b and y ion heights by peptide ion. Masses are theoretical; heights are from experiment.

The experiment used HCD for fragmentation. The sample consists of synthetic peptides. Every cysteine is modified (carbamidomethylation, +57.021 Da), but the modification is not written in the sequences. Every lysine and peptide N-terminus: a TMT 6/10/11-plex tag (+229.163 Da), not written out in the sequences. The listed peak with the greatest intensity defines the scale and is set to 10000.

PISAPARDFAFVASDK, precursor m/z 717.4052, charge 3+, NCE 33
376.276 : 10000 [y1]
440.307 : 1600 [b2]
461.787 : 1400 [b7++]
491.303 : 1200 [y2]
519.301 : 2900 [b8++]
527.339 : 1100 [b3]
578.335 : 3301 [y3]
592.835 : 700 [b9++]
598.376 : 3101 [b4]
628.353 : 1801 [b10++]
649.372 : 5498 [y4]
701.888 : 2300 [b11++]
748.440 : 2300 [y5]
751.422 : 1400 [b12++]
776.920 : 800 [y12++]
786.940 : 1400 [b13++]
812.438 : 800 [y13++]
830.456 : 700 [b14++]
855.954 : 1200 [y14++]
887.970 : 2000 [b15++]
895.509 : 800 [y6]
912.496 : 600 [y15++]
966.546 : 700 [y7]
1113.614 : 800 [y8]
1228.641 : 400 [y9]

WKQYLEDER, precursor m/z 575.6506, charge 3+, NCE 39
175.119 : 2700 [y1]
304.162 : 10000 [y2]
387.257 : 500 [b2++]
416.250 : 500 [b1]
419.188 : 500 [y3]
451.287 : 1200 [b3++]
532.818 : 1600 [b4++]
548.231 : 100 [y4]
589.360 : 800 [b5++]
653.882 : 900 [b6++]
655.351 : 400 [y8++]
661.315 : 300 [y5]
711.395 : 4099 [b7++]
775.916 : 400 [b8++]
824.378 : 200 [y6]
952.437 : 200 [y7]

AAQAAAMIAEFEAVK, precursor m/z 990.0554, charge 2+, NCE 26
301.207 : 1899 [b1]
372.244 : 1500 [b2]
376.276 : 10000 [y1]
475.344 : 1899 [y2]
500.303 : 2500 [b3]
546.381 : 2900 [y3]
571.340 : 2400 [b4]
642.377 : 3000 [b5]
675.424 : 1200 [y4]
713.414 : 2700 [b6]
822.492 : 1899 [y5]
844.455 : 3000 [b7]
951.535 : 1300 [y6]
957.539 : 3999 [b8]
1022.572 : 2800 [y7]
1028.576 : 1500 [b9]
1135.656 : 2000 [y8]
1157.619 : 1200 [b10]
1266.697 : 1100 [y9]
1337.734 : 700 [y10]
1408.771 : 1100 [y11]
1603.835 : 1100 [b14]

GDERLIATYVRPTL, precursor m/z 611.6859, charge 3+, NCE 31
330.202 : 600 [y3]
344.185 : 900 [b4++]
400.727 : 300 [b5++]
402.219 : 7100 [b2]
457.269 : 300 [b6++]
492.787 : 300 [b7++]
531.261 : 300 [b3]
543.311 : 300 [b8++]
585.372 : 300 [y5]
624.843 : 800 [b9++]
651.898 : 800 [y11++]
674.377 : 500 [b10++]
716.420 : 10000 [y12++]
748.435 : 400 [y6]
752.428 : 200 [b11++]
849.483 : 500 [y7]
920.520 : 700 [y8]
1033.604 : 300 [y9]
1146.688 : 300 [y10]

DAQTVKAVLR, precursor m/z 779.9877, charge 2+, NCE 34
175.119 : 9600 [y1]
288.203 : 1400 [y2]
345.197 : 10000 [b1]
387.271 : 800 [y3]
416.234 : 3201 [b2]
544.293 : 4299 [b3]
551.337 : 3701 [b6++]
586.856 : 5801 [b7++]
607.893 : 7002 [y9++]
636.390 : 3899 [b8++]
645.341 : 3799 [b4]
692.932 : 2000 [b9++]
744.409 : 3601 [b5]
815.566 : 1400 [y5]
914.635 : 1801 [y6]
1101.667 : 1700 [b6]
1143.741 : 2100 [y8]
1172.704 : 2000 [b7]
1214.778 : 8999 [y9]
1271.772 : 1300 [b8]

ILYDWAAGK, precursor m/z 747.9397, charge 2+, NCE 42
343.254 : 10000 [b1]
376.276 : 2300 [y1]
433.297 : 4399 [y2]
456.338 : 5498 [b2]
504.334 : 4299 [y3]
575.371 : 3101 [y4]
619.402 : 1500 [b3]
734.429 : 7100 [b4]
761.451 : 3501 [y5]
876.478 : 1300 [y6]
920.508 : 1100 [b5]
991.545 : 1100 [b6]
1039.541 : 900 [y7]
1062.582 : 300 [b7]
1119.604 : 100 [b8]
1152.625 : 900 [y8]

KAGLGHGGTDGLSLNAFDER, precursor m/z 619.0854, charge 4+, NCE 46
175.119 : 3501 [y1]
294.218 : 300 [b1++]
304.162 : 7700 [y2]
329.736 : 300 [b2++]
341.555 : 1899 [b6+++]
358.247 : 900 [b3++]
360.562 : 1700 [b7+++]
379.570 : 2000 [b8+++]
413.252 : 200 [b9+++]
414.789 : 1899 [b4++]
419.188 : 800 [y3]
443.300 : 10000 [b5++]
451.594 : 2400 [b10+++]
470.602 : 1600 [b11+++]
511.829 : 2600 [b6++]
540.340 : 2200 [b7++]
566.257 : 700 [y4]
568.851 : 1100 [b8++]
587.428 : 500 [b1]
619.375 : 900 [b9++]
637.294 : 1200 [y5]
658.465 : 200 [b2]
676.888 : 2000 [b10++]
705.399 : 1300 [b11++]
715.487 : 500 [b3]
751.337 : 1899 [y6]
761.941 : 200 [b12++]
828.571 : 300 [b4]
864.421 : 500 [y7]
885.592 : 900 [b5]
951.453 : 900 [y8]
1121.559 : 200 [y10]